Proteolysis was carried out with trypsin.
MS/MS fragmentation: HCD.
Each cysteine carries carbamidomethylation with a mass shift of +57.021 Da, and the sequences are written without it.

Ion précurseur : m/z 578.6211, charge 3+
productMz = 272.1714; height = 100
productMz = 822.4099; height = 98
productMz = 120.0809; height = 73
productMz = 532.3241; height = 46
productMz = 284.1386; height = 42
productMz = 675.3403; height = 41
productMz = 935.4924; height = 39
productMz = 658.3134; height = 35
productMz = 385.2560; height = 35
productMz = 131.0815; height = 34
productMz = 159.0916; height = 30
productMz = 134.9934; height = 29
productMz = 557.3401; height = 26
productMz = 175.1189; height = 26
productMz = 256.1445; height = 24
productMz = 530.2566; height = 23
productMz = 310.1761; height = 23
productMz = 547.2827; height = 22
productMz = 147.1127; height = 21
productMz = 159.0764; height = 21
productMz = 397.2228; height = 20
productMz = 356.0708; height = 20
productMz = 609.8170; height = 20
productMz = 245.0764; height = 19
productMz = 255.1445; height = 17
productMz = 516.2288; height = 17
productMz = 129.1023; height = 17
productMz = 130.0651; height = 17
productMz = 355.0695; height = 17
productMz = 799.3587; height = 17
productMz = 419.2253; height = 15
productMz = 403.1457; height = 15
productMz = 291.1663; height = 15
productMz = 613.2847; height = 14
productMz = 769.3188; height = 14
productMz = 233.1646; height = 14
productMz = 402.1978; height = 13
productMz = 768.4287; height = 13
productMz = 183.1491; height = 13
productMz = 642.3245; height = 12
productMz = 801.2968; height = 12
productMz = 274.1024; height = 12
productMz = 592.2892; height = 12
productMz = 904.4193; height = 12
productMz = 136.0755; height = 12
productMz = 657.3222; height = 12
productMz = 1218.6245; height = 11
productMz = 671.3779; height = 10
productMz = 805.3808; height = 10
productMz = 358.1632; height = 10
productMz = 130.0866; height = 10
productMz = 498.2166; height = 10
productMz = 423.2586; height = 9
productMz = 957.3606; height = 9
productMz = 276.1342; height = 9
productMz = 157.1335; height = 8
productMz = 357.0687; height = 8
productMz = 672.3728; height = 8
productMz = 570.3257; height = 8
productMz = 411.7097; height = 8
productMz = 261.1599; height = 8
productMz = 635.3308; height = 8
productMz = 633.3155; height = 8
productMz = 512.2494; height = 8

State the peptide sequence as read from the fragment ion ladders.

The 3+ precursor ion, m/z 578.6211, has neutral mass 1732.841 Da.

Reading from the C-terminal end, the y series starts at water plus a proton (19.018):
y1 147.1127: +128.0949 = K
y3 291.1663: +144.0536 = perhaps G + S (order unknown)
y4 419.2253: +128.0590 = Q
y5 547.2827: +128.0574 = Q
y6 675.3403: +128.0576 = Q
y7 822.4099: +147.0696 = F
y8 935.4924: +113.0825 = L/I
y10 1218.6245: +283.1321 = perhaps P + W (order unknown)
How far from the last y ion to MH+? 515.22 = an unresolved gap

The b series goes from the N-terminus, and its starting value is a proton (1.007):
b2 159.0764: +158.0691 = perhaps A + S, or G + T (order unknown)
b3 274.1024: +115.0260 = D
b4 403.1457: +129.0433 = E
b5 516.2288: +113.0831 = L/I
b6 613.2847: +97.0559 = P
b7 799.3587: +186.0740 = W

So far the sequence reads {158.0691}DELPWLFQQQ{144.0536}K, with masses in place of the unread parts. Each L may be isoleucine.

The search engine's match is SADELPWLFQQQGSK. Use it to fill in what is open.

158.0691 Da is SA, whose residues add up to 158.069.
144.0536 Da is GS, whose residues add up to 144.053.
The whole peptide comes to 1732.842 Da, against 1732.841 measured.

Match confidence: secure
Peak labels: y7 822.4099; imm F 120.0809; int. PW 284.1386; y6 675.3403; y8 935.4924; y6-NH3 658.3134; a2 131.0815; imm W 159.0916; int. PW-CO 256.1445; y5-NH3 530.2566; y5 547.2827; y1 147.1127; b2 159.0764; int. LPW 397.2228; y10 2+ 609.8170; int. DE 245.0764; b5 516.2288; y1-H2O 129.1023; b7 799.3587; y4 419.2253; b4 403.1457; y3 291.1663; b6 613.2847; int. LF-CO 233.1646; y4-NH3 402.1978; b3 274.1024; y10 1218.6245; y7-NH3 805.3808; int. DEL 358.1632; y1-NH3 130.0866; b5-H2O 498.2166; int. FQ 276.1342; y7 2+ 411.7097; int. LF 261.1599